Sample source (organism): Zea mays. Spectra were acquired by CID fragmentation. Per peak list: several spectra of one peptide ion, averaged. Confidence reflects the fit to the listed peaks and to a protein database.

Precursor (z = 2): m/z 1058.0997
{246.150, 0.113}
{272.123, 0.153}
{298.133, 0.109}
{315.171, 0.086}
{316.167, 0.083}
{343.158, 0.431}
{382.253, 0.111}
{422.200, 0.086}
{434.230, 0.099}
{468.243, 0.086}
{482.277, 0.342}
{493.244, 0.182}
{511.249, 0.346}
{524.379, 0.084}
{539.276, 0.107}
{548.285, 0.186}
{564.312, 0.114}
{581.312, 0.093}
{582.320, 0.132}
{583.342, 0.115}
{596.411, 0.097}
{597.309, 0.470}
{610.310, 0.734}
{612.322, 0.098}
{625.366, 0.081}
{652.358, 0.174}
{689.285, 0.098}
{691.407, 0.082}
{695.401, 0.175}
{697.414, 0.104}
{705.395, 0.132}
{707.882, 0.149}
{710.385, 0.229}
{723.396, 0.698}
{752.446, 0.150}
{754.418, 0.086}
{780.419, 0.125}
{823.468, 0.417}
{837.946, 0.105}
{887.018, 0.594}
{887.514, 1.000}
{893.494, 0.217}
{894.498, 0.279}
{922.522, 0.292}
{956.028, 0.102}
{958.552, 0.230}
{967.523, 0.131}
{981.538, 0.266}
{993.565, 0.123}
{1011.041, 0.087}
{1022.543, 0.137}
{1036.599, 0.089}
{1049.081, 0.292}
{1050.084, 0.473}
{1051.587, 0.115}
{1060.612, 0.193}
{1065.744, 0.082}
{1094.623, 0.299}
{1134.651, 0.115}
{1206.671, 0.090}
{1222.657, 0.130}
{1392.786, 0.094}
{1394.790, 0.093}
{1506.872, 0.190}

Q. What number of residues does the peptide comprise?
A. Residue count: 21.

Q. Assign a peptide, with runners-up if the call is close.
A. EAAAPAVLGLQLSALIDHVAR
Chance of being right: 99%

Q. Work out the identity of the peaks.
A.
246.150  y2
482.277  y4
597.309  y5
710.385  y6
823.468  y7
894.498  y8
981.538  y9
1094.623  y10
1222.657  y11
1392.786  y13
887.018  y17 2+
922.522  y18 2+
993.565  y20 2+
272.123  b3
343.158  b4
511.249  b6
610.310  b7
723.396  b8
780.419  b9
893.494  b10
1134.651  b12
422.200  b5-H2O
493.244  b6-H2O
705.395  b8-H2O
582.320  a7
695.401  a8
1049.081  prec-H2O 2+
887.514  y17 2+ isotope

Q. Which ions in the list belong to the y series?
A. y2, y4, y5, y6, y7, y8, y9, y10, y11, y13, y17, y18 and y20.

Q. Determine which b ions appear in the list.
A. b3, b4, b6, b7, b8, b9, b10 and b12.

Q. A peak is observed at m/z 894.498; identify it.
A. Ion: y8. m/z: 894.498. Corresponds to the last 8 residues (ALIDHVAR), charge 1+.